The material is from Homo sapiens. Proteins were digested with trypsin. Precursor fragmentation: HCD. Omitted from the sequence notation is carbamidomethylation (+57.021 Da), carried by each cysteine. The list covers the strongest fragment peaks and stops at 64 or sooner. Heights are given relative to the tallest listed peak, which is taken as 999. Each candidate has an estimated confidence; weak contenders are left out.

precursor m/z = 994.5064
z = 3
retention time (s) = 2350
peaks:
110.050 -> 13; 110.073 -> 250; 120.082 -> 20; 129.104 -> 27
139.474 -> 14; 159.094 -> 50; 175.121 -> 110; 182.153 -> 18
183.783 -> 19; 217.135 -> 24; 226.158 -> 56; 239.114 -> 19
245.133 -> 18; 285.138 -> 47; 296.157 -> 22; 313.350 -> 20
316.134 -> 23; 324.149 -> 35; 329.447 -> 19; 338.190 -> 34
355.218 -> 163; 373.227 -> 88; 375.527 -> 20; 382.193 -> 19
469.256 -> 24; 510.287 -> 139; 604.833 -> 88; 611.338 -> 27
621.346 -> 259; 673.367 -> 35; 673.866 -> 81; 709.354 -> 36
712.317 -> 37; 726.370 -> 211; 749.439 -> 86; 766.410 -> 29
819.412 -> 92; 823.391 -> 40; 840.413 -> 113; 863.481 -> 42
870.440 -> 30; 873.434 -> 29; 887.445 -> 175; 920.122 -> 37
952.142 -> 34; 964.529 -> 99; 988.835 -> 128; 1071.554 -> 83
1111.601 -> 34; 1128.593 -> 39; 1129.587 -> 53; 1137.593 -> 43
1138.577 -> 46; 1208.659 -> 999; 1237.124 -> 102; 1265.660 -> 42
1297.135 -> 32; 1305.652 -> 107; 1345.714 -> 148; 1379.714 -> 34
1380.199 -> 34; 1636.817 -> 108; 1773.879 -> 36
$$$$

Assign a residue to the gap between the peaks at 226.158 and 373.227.
Difference 147.069, in line with phenylalanine (F) (residue mass 147.068).

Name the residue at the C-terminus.
Arginine [R].

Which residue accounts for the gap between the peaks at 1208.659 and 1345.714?
Observed 137.055, residue mass 137.059, matched to histidine (H).

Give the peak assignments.
175.121 = y1 +R, 621.346 = y5, 749.439 = y6 +K, 863.481 = y7 +N, 964.529 = y8 +T, 1111.601 = y9 +F, 1208.659 = y10 +P, 604.833 = y10++, 1345.714 = y11 +H, 673.367 = y11++, 766.410 = y12++ +W, 1071.554 = y18++, 1128.593 = y19++ +N, 870.440 = y22+++ +HTD, 226.158 = b2 +KP, 373.227 = b3 +F, 510.287 = b4 +H, 611.338 = b5 +T, 726.370 = b6 +D, 840.413 = b7 +N, 1137.593 = b10 +PSI, 1265.660 = b11 +Q, 1636.817 = b14 +GQW, 1773.879 = b15 +H, 887.445 = b15++, 355.218 = b3-H2O, 823.391 = b7-NH3, 1305.652 = b12-NH3, 988.835 = prec-NH3+++, 217.135 = int(PF-CO), 245.133 = int(PF), 285.138 = int(FH), 296.157 = int(WH-CO), 324.149 = int(WH), 382.193 = int(PFH), 712.317 = int(PFHTDN), 110.073 = H immonium, 120.082 = F immonium, 159.094 = W immonium

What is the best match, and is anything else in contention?
KPFHTDNPSIQGQWHPFTNKPTTFR
Reliability: very high